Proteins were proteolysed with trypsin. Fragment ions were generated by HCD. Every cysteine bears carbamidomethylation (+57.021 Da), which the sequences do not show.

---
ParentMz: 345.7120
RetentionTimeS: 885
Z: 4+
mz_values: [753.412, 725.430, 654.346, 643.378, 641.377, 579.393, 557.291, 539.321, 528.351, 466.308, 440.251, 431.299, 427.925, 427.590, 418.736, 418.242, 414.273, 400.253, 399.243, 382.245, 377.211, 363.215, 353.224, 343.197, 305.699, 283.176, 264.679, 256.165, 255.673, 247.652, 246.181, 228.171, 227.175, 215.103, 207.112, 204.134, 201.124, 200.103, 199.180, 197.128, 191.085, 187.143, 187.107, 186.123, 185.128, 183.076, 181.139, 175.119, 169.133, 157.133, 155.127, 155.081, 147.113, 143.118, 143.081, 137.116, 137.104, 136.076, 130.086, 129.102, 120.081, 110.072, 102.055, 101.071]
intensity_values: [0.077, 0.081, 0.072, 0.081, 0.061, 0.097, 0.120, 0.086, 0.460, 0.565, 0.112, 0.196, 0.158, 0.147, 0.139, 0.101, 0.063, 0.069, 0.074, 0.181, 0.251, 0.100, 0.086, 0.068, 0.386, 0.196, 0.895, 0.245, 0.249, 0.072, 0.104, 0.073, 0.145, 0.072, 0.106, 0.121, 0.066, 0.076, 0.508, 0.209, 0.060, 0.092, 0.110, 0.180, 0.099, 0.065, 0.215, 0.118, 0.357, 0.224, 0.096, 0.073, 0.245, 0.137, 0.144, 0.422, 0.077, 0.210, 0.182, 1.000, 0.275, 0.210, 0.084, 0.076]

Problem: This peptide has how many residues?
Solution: Number of residues: 13.

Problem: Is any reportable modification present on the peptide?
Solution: No, none to report.

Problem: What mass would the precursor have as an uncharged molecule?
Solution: Computed: 1378.819 Da. Method: (m/z − 1.00728) × 4.

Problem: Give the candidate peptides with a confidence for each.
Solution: VPVKDVVDPGKVK [0.99]

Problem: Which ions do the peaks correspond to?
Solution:
- y1-H2O, 129.102
- y1-NH3, 130.086
- y1, 147.113
- a2, 169.133
- b2, 197.128
- b4-NH3++, 204.134
- y2-H2O, 228.171
- y2, 246.181
- y5-NH3++, 256.165
- y5++, 264.679
- internal PGK, 283.176
- internal VKD, 343.197
- y7-NH3++, 363.215
- internal PGKV, 382.245
- y4-NH3, 414.273
- y12+++, 427.590
- y12+++ M+1, 427.925
- y4, 431.299
- internal PVKD, 440.251
- y5, 528.351
- b5, 539.321
- y6, 643.378

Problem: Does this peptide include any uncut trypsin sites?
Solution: Yes; the enzyme missed 2, after K4 and K11.